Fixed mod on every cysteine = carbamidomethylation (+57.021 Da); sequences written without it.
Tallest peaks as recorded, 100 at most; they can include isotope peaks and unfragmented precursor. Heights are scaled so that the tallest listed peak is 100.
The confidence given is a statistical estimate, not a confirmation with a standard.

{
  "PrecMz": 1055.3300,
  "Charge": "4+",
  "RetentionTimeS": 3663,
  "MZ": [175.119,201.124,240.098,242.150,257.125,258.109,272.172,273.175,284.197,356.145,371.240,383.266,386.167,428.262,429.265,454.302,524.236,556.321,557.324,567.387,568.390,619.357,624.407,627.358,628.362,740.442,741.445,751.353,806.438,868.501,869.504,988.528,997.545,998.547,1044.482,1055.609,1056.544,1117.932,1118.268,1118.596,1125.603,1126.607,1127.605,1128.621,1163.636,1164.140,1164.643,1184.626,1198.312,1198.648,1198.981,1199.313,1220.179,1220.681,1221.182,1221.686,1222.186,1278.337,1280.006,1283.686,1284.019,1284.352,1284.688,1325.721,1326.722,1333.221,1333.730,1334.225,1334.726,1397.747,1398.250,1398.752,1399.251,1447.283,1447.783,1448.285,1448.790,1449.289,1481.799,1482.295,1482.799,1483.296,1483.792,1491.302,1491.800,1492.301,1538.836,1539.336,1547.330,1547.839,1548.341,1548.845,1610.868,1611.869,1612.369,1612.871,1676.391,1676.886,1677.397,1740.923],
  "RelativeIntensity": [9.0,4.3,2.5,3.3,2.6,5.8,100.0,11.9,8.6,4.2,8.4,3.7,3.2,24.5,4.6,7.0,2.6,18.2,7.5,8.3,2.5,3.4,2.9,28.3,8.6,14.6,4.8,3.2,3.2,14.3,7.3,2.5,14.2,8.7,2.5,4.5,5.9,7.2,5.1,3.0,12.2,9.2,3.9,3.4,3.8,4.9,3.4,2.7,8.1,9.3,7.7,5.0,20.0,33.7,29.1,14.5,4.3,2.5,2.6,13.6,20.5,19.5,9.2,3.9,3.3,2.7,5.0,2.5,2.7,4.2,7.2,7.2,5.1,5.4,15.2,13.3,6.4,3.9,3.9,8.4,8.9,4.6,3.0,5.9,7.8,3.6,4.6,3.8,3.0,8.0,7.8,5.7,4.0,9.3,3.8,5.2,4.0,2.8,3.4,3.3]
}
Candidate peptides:
1. GLLVALGDSTKPETVEPIPSHLALPEEVSLQEQLAQGVPR (almost certain, 99%)
Formula: C187H309N49O61 | Precursor error: +7.7 ppm | Intensity explained: 72% | Bond coverage: 21 of 39 | From protein: Zinc finger protein 460 (ZNF460, Q14592) | Residues: 47-86 | Precursor neutral mass: 4217.291 Da | Residues whose order the peaks leave open: G1-L3, D8-E16, P17-A23, P25-E26, S29-L30
Annotated peaks: y2 at 272.172 | y11-H2O at 1220.681 | y6 at 627.358 | y4 at 428.262 | b24 2+ at 1220.179 | y5 at 556.321 | b28 2+ isotope at 1447.783 | y7 at 740.442 | y11-H2O isotope at 1221.686 | y8 at 868.501 | y9 at 997.545 | b28 2+ 2nd isotope at 1448.285 | y10 at 1125.603 | y2 isotope at 273.175 | y10 isotope at 1126.607 | y1 at 175.119 | b29-NH3 2+ isotope at 1482.799 | y9 isotope at 998.547 | b3 at 284.197 | y6 isotope at 628.362 | y3 at 371.240 | b29-NH3 2+ at 1482.295 | b6 at 567.387 | b30 2+ isotope at 1547.839 | b30 2+ 2nd isotope at 1548.341 | y5 isotope at 557.324 | y8 isotope at 869.504 | b27 2+ isotope at 1398.250 | b27 2+ 2nd isotope at 1398.752 | b5 at 454.302 | b28 2+ 3rd isotope at 1448.790 | int(QE) at 258.109 | b30 2+ 3rd isotope at 1548.845 | b28 2+ at 1447.283 | b27 2+ 3rd isotope at 1399.251 | b26 2+ isotope at 1333.730 | b23 2+ isotope at 1164.140 | y7 isotope at 741.445 | b29-NH3 2+ 2nd isotope at 1483.296 | y4 isotope at 429.265 | b30-NH3 2+ at 1538.836 | int(TV) at 201.124 | int(PEE) at 356.145 | b27 2+ at 1397.747 | b16 at 1610.868 | y10 2nd isotope at 1127.605 | y12 at 1325.721 | b23 2+ at 1163.636 | b30-NH3 2+ isotope at 1539.336 | b4 at 383.266 | int(PSHLAL) at 619.357 | b23 2+ 2nd isotope at 1164.643 | int(LQ) at 242.150 | y12 isotope at 1326.722 | int(QEQ) at 386.167 | b29-NH3 2+ 3rd isotope at 1483.792 | b30 2+ at 1547.330 | b7 at 624.407 | b26 2+ at 1333.221 | b26 2+ 3rd isotope at 1334.726 | int(AQG) at 257.125 | b6 isotope at 568.390 | int(QE-H2O) at 240.098 | b26 2+ 2nd isotope at 1334.225

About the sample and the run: The sample was obtained from Homo sapiens. The peptide ions were fragmented by HCD.